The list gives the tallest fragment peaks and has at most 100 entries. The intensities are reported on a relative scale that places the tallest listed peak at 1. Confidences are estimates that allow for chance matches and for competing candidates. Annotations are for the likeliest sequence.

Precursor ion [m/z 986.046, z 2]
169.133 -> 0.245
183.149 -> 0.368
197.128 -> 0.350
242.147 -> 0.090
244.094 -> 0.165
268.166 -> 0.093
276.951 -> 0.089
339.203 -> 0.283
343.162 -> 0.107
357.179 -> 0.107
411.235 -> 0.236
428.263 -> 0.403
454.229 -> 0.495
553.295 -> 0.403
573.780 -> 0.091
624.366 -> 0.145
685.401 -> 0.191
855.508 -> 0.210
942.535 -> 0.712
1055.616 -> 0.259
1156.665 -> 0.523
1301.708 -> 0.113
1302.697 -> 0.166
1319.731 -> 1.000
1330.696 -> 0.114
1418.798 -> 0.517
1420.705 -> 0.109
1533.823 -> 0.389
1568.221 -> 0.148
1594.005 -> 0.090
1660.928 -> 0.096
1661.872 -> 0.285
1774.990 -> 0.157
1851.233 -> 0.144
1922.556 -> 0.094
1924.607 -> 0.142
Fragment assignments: 428.263 (y4), 685.401 (y7 +GTV), 855.508 (y9 +GI), 942.535 (y10 +S), 1055.616 (y11 +I), 1156.665 (y12 +T), 1319.731 (y13 +Y), 1418.798 (y14 +V), 1533.823 (y15 +D), 1661.872 (y16 +Q), 1774.990 (y17 +I), 197.128 (b2 +VP), 553.295 (b5 +IQD), 411.235 (y4-NH3), 1301.708 (y13-H2O), 1302.697 (y13-NH3), 169.133 (a2), 244.094 (internal QD), 339.203 (internal PIQ), 343.162 (internal QDV), 357.179 (internal IQD), 454.229 (internal PIQD)
Suggested sequence: VPIQDVYTISGIGTVPVGR
Match confidence: 0.99
Alternative assignments: -
Chemical formula: C89H147N23O27
Theoretical neutral mass: 1970.0837 Da
Intensity explained: 80%
Bonds covered: 11 of 18
From protein: Elongation factor 1-alpha (tef1a2, D4GWR0)

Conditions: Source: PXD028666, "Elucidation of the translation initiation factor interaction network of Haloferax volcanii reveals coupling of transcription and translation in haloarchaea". The sample analysed here came from Haloferax volcanii. The peptides result from digestion with trypsin. Measured on LTQ Orbitrap Velos (HCD).